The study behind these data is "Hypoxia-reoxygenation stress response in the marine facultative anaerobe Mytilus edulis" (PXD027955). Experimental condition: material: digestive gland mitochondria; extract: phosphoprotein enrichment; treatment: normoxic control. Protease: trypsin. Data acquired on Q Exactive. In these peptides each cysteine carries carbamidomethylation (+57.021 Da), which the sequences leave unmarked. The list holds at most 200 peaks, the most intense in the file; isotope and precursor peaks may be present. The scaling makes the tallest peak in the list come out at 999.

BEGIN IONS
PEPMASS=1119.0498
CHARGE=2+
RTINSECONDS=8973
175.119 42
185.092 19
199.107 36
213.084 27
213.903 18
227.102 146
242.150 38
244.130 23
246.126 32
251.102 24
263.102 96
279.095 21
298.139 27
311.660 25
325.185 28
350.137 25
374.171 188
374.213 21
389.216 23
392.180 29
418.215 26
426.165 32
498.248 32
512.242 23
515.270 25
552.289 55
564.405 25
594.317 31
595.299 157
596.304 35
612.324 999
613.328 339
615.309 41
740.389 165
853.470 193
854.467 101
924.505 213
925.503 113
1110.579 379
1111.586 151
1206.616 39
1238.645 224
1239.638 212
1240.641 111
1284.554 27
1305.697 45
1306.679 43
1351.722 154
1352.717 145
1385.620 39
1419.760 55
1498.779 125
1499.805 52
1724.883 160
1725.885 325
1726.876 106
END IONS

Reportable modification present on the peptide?
No, there is none to report.

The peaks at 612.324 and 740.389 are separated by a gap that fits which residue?
Spacing 128.065 -> glutamine (Q), residue mass 128.059.

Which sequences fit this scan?
1. FDYSPEFLQWALQPPGWR: very high, 99%

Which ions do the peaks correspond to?
612.32 y5, 1110.58 y9, 613.33 y5+i, 1725.89 y14+i, 1238.65 y10, 924.51 y8, 1239.64 y10+i, 853.47 y7, 374.17 int. PEF, 740.39 y6, 1724.88 y14, 595.30 y5-NH3, 1351.72 y11, 1111.59 y9+i, 227.10 int. PE, 1352.72 y11+i, 1498.78 y12, 925.50 y8+i, 1240.64 y10+2i, 1726.88 y14+2i, 854.47 y7+i, 263.10 b2, 175.12 y1, 615.31 int. PEFLQ, 242.15 int. LQ, 199.11 int. PE-CO, 596.30 y5-NH3+i, 498.25 y4-NH3, 426.17 b3, 418.22 y3, 515.27 y4, 251.10 int. YS, 389.22 int. FLQ, 279.10 int. DY, 185.09 int. SP